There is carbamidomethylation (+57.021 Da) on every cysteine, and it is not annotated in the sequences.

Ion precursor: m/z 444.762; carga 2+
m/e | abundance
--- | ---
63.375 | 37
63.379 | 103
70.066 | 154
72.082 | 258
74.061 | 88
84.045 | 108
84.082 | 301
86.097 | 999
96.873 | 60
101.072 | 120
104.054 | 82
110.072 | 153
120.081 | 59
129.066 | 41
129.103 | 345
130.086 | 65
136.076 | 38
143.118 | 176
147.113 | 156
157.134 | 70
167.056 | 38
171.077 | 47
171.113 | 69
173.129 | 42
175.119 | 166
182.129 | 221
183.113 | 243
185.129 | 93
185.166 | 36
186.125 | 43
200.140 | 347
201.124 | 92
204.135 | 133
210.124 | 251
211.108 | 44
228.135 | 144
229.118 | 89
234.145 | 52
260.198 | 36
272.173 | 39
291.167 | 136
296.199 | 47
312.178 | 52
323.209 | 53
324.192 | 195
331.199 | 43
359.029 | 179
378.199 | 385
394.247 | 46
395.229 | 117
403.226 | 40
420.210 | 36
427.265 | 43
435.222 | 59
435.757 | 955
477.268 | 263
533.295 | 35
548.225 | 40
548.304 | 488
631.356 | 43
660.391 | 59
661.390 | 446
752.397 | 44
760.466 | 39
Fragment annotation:
  147.11 y1 +K
  204.14 y2 +G
  291.17 y3 +S
  378.20 y4 +S
  477.27 y5 +V
  548.30 y6 +A
  661.39 y7 +I
  331.20 y7^2
  760.47 y8 +V
  228.14 b2 +QV
  129.10 y1-H2O
  130.09 y1-NH3
  186.13 y2-H2O
  210.12 b2-H2O
  211.11 b2-NH3
  323.21 b3-H2O
  324.19 b3-NH3
  394.25 b4-H2O
  395.23 b4-NH3
  101.07 a1
  200.14 a2
  435.76 parent-H2O^2
  143.12 int(AV-CO)
  157.13 int(IA-CO)
  171.11 int(AV)
  185.13 int(IA)
  72.08 Imm-V
  84.05 Imm-Q-NH3
  84.08 Imm-K-NH3
  86.10 Imm-L/I
Matches:
1) QVIAVSSGK (prob. 99%)
Theoretical neutral mass: 887.5076 Da; Intensity explained: 73%; Bond coverage: 8 of 8; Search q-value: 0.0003; Measured neutral mass: 887.509 Da

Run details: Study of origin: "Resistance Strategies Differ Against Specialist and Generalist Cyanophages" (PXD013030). Enzyme used for proteolysis: trypsin. Instrument = Q Exactive; fragmentation = HCD.